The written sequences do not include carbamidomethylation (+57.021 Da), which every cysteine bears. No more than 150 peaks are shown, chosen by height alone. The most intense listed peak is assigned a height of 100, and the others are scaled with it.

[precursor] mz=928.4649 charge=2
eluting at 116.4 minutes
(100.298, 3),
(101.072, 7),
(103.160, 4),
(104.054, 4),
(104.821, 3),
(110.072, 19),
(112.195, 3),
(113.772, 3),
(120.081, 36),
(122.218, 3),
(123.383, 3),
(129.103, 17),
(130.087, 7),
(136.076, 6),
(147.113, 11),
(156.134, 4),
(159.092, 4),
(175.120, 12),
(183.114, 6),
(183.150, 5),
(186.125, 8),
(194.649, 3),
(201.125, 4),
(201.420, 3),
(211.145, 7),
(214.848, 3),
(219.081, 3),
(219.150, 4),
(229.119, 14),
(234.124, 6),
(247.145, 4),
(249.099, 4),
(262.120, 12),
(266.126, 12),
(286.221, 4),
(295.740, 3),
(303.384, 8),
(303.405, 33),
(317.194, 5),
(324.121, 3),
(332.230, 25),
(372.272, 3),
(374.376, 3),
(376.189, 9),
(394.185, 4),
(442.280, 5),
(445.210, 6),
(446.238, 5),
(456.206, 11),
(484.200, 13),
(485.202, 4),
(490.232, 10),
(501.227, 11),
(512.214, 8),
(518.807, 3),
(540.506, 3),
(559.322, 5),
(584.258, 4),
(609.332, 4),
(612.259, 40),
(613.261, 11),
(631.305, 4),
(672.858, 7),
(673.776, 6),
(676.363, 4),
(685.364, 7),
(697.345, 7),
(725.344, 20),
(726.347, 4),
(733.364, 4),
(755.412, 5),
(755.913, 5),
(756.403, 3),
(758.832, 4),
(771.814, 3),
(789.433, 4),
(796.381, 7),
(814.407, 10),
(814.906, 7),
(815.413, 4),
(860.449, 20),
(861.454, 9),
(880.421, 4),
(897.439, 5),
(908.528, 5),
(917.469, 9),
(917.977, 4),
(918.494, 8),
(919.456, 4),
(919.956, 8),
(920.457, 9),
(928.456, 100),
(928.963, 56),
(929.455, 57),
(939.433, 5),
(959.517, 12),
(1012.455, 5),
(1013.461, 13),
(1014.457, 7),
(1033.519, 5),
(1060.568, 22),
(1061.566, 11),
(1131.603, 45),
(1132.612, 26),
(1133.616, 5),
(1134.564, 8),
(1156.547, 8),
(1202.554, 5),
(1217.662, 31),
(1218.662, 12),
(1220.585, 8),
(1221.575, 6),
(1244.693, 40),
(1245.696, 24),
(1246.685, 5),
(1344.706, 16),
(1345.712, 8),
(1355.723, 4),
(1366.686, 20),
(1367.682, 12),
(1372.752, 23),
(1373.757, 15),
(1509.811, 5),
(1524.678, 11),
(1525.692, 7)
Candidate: SMQHQIATVATEIEAAR
Estimated probability: 0.90
PTMs: none
Formula: C77H130N24O27S
Precursor mass error: -5.7 ppm
Explained intensity: 35%
Backbone bonds with an ion: 12 of 16
Neutral mass: 1854.915 Da
Cleavage: one end was not made by the enzyme
Stretches of unproven order: S1-M2, A10-E12
What each peak is: 175.120 (y1); 317.194 (y3); 446.238 (y4); 559.322 (y5); 860.449 (y8); 959.517 (y9); 1060.568 (y10); 1131.603 (y11); 1244.693 (y12); 1372.752 (y13); 1509.811 (y14); 755.412 (y14++); 219.081 (b2); 484.200 (b4); 612.259 (b5); 725.344 (b6); 796.381 (b7); 1355.723 (y13-NH3); 697.345 (b13-NH3++); 456.206 (a4); 919.956 (p-NH3++); 394.185 (internal QHQ); 101.072 (imm Q); 104.054 (imm M); 110.072 (imm H); 485.202 (b4 isotope); 613.261 (b5 isotope); 726.347 (b6 isotope); 755.913 (y14++ isotope); 861.454 (y8 isotope); 920.457 (p-NH3++ isotope); 1061.566 (y10 isotope); 1132.612 (y11 isotope); 1133.616 (y11 2nd isotope); 1245.696 (y12 isotope); 1373.757 (y13 isotope)

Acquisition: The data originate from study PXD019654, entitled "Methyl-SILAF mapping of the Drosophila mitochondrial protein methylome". organism=Drosophila melanogaster. The protein sample was treated with trypsin for digestion. These are HCD spectra.